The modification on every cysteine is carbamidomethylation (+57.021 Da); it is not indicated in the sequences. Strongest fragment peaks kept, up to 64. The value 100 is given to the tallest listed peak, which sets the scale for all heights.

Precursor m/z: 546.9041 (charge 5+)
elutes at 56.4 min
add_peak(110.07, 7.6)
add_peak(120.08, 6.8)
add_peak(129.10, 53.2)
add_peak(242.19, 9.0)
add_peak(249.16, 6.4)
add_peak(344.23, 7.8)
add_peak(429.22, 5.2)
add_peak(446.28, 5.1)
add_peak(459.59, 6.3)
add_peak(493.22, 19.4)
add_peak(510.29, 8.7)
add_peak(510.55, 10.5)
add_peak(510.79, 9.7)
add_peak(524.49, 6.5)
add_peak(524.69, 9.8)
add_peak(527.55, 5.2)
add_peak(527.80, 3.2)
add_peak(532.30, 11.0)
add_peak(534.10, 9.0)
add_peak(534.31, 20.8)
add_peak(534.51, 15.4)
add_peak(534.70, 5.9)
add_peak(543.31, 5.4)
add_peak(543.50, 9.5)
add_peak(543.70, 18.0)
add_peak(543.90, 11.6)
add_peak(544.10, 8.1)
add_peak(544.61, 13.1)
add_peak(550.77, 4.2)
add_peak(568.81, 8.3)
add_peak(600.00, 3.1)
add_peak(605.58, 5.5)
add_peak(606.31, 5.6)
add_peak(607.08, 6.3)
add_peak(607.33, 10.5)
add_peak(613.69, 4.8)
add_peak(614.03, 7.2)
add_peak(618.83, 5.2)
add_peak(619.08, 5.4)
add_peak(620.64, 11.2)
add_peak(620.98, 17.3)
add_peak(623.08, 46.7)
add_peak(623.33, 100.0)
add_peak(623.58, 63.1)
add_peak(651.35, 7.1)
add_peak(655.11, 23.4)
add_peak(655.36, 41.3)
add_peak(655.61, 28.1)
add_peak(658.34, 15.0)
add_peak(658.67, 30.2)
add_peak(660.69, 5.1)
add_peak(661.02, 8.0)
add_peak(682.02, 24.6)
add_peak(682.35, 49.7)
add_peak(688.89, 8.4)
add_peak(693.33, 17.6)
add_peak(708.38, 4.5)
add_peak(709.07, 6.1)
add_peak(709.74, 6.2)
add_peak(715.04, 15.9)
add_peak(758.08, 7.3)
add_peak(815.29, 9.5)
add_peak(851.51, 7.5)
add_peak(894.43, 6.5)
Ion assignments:
y4 493.22
y5 +I 606.31
y6 +S 693.33
y10 2+ 550.77
y14 3+ 544.61
y16 3+ +LD 620.64
y17 3+ +L 658.34
y18 3+ +A 682.02
y19 3+ +V 715.04
b2 +LK 242.19
b6 2+ 344.23
b15 2+ 851.51
b16 3+ +H 613.69
b19 3+ +AQS 709.07
y4-CH4SO 429.22
parent-CH4SO 5+ 534.10
parent-H2O 5+ 543.31
parent-NH3 5+ 543.50
int AFKV 446.28
imm H 110.07
imm F 120.08
parent-CH4SO 5+ isotope 534.31
parent-CH4SO 5+ 2nd isotope 534.51
parent-CH4SO 5+ 3rd isotope 534.70
parent-NH3 5+ isotope 543.70
parent-NH3 5+ 2nd isotope 543.90
parent-NH3 5+ 3rd isotope 544.10
b16 3+ isotope 614.03
y16 3+ isotope 620.98
y17 3+ isotope 658.67
y18 3+ isotope 682.35
Match: LKAFKVALLDVFREAHAQSIGM(ox)NR, secure
Mass error: +1.5 ppm; Neutral mass: 2729.484 Da; Order not shown by the fragments: L1-K2, A3-K5, L9-D10, V11-E14, A17-Q18, G21-R24

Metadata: Organism of origin: Homo sapiens. Protease for the digest: trypsin. Precursors were fragmented using HCD.